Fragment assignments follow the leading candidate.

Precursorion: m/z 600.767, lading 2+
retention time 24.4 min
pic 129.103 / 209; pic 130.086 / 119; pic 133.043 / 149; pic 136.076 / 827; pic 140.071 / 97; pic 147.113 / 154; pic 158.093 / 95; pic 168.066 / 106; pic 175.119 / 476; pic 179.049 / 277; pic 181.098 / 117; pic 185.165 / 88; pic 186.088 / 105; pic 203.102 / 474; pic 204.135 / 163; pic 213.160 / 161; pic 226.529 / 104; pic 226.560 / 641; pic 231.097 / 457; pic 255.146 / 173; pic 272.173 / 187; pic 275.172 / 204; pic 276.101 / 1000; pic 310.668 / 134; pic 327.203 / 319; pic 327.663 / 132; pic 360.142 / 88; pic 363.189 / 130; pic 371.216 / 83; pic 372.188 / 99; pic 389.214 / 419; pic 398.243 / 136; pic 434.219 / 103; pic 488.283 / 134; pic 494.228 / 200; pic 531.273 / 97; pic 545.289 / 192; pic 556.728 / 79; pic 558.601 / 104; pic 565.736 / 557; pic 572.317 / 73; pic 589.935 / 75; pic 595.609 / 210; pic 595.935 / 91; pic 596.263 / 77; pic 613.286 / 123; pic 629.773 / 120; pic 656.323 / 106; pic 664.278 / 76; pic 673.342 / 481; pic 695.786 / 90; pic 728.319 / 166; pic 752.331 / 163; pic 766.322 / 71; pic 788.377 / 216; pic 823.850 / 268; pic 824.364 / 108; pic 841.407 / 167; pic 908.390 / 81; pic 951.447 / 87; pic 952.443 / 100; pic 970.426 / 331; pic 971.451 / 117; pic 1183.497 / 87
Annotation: 147.11 [y1 +K]; 363.19 [y3 +SE]; 613.29 [y5 +SY]; 728.32 [y6 +D]; 841.41 [y7 +I]; 970.43 [y8 +E]; 231.10 [b2 +TE]; 360.14 [b3 +E]; 129.10 [y1-18]; 130.09 [y1-17]; 596.26 [y5-17]; 824.36 [y7-17]; 952.44 [y8-18]; 203.10 [a2]; 136.08 [imm Y]
Likeliest peptide: TEEIDSYSEK (confidence 0.99)
Mods: none; Explained intensity: 27%; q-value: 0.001; Source protein: Glucose-6-phosphate isomerase (pgi, A0ABX5QRV3); Organism: Fervidobacterium changbaicum; Cleavage: one end was not made by the enzyme; Stretches of unproven order: T1-E2, S6-Y7, S8-E9

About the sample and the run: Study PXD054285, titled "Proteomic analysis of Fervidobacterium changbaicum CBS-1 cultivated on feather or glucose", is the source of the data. Material from Fervidobacterium changbaicum was analysed. The sample: strain: CBS-1; genome: CP026721. Enzymatic digestion was performed using trypsin. The measurements were made on Orbitrap Exploris 480.